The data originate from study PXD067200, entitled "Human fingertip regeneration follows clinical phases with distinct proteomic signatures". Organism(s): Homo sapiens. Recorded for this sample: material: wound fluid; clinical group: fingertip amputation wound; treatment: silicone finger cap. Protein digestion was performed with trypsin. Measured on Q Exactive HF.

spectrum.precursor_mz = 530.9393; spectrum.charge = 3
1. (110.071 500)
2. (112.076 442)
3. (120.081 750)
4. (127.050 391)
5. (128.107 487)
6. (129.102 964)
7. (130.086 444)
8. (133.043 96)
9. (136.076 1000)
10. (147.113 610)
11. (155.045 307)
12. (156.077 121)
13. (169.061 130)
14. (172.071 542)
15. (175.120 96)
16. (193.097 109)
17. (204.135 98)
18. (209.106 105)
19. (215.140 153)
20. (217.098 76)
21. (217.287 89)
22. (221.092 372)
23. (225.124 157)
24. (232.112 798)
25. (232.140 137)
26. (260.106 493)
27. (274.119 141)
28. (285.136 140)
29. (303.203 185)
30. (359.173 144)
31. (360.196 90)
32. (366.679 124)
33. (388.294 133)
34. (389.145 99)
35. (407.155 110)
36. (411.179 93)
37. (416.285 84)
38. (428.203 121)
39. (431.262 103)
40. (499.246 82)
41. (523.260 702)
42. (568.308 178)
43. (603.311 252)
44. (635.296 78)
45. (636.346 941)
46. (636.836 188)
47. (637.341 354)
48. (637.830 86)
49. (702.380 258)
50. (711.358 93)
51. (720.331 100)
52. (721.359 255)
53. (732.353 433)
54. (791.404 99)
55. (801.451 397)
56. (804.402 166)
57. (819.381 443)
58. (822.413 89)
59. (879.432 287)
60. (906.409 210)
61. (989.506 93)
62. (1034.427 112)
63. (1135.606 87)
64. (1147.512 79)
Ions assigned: {"136.076": "imm(Y)", "129.102": "y1-H2O", "120.081": "imm(F)", "147.113": "y1", "172.071": "b2", "110.071": "imm(H)", "130.086": "y1-NH3", "155.045": "b2-NH3", "636.836": "y10++", "303.203": "y2", "568.308": "y9++", "1135.606": "y9", "416.285": "y3"}
What it could be:
#1 GNFHAVYRDDLK[Formyl]K: probable
Modified residues: formylation on K12; Chemical formula: C71H107N21O21; Calculated monoisotopic mass: 1589.7950 Da; Precursor mass error: +0.6 ppm; Share of listed intensity explained: 34%; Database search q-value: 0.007; Observed mass: 1589.796 Da; Order not shown by the fragments: G1-N2, A5-D10